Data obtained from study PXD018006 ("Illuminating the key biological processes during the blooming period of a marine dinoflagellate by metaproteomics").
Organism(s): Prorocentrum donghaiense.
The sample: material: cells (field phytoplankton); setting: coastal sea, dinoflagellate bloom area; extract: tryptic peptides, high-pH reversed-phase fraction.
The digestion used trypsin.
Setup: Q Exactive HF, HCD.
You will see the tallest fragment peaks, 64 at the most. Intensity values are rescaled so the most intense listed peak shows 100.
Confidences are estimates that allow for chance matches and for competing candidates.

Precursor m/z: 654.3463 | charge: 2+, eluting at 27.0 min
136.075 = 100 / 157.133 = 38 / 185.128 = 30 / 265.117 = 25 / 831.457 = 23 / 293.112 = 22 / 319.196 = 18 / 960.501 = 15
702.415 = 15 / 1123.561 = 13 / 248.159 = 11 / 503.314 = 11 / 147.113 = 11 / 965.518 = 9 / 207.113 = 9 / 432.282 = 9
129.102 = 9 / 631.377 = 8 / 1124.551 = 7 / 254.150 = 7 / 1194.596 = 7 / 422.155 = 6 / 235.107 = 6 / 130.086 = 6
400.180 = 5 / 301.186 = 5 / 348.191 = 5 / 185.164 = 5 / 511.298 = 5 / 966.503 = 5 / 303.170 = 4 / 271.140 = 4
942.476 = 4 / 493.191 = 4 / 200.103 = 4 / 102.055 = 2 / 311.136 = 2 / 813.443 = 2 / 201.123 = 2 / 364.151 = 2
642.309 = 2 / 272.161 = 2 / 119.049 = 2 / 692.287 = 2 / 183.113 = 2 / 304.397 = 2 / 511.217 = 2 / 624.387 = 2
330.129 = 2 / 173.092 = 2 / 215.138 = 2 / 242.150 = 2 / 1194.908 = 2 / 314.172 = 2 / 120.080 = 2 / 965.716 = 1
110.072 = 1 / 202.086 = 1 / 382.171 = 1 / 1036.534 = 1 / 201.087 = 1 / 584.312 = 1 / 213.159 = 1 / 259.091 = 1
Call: LAYEEAQAIATK
Confidence: 99%
PTMs: none
Precursor mass error: +0.9 ppm
Matched intensity: 84%
Cleavages seen: 11 of 11
Observed mass: 1306.678 Da
Order not shown by the fragments: none
Fragment matches: 102.06 [imm(E)]; 129.10 [y(1)-H2O]; 130.09 [y(1)-NH3]; 136.08 [imm(Y)]; 147.11 [y(1)]; 157.13 [a(2)]; 173.09 [int(AT)]; 185.13 [b(2)]; 200.10 [int(AQ)]; 201.09 [int(EA)]; 207.11 [int(AY-CO)]; 235.11 [int(AY)]; 248.16 [y(2)]; 259.09 [int(EE)]; 265.12 [int(YE-CO)]; 271.14 [int(AQA)]; 293.11 [int(YE)]; 301.19 [y(3)-H2O]; 319.20 [y(3)]; 330.13 [int(EEA)]; 348.19 [b(3)]; 364.15 [int(AYE)]; 400.18 [int(EAQA)]; 422.16 [int(YEE)]; 432.28 [y(4)]; 493.19 [int(AYEE)]; 503.31 [y(5)]; 631.38 [y(6)]; 702.42 [y(7)]; 813.44 [y(8)-H2O]; 831.46 [y(8)]; 942.48 [y(9)-H2O]; 960.50 [y(9)]; 1123.56 [y(10)]; 1194.60 [y(11)]